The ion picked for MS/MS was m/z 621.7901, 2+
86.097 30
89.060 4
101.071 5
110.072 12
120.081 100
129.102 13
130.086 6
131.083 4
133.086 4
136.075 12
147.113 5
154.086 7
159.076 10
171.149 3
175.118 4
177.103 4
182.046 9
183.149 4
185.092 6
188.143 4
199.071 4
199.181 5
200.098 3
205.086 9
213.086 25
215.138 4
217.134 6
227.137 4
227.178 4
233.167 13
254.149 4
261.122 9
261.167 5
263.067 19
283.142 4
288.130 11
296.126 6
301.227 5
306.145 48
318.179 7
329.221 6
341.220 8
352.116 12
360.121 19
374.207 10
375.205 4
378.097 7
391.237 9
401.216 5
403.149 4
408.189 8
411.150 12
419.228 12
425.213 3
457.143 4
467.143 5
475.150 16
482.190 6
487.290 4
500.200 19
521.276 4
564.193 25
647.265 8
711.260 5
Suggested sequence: TGFLLFPDM[Oxidation]DA (prob. 99%)
Error: +1.5 ppm
Intensity explained: 60%
Measured neutral mass: 1241.566 Da
Residues the ladder does not order: T1-G2, M9-A11
Peaks accounted for: 86.097 [L/I immonium], 120.081 [F immonium], 131.083 [a(2)], 159.076 [b(2)], 185.092 [internal PD-CO], 213.086 [internal PD], 263.067 [internal DM[Oxidation]], 288.130 [b(3)-H2O], 306.145 [b(3)], 318.179 [internal GFL], 352.116 [y(3)], 360.121 [internal PDM[Oxidation]], 378.097 [internal DM[Oxidation]D], 401.216 [b(4)-H2O], 419.228 [b(4)], 467.143 [y(4)], 475.150 [internal PDM[Oxidation]D], 500.200 [y(5)-CH4SO], 564.193 [y(5)], 647.265 [y(6)-CH4SO], 711.260 [y(6)]

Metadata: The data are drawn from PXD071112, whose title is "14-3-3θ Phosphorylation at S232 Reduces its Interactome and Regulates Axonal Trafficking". The specimen is from Mus musculus. Experimental condition: material: cerebral cortex; genotype: Cre control; sex: male; time: 3 months of age; extract: anti-14-3-3θ immunoprecipitation. enzyme=trypsin. Fragmentation was carried out by HCD, with LTQ Orbitrap Velos as the instrument.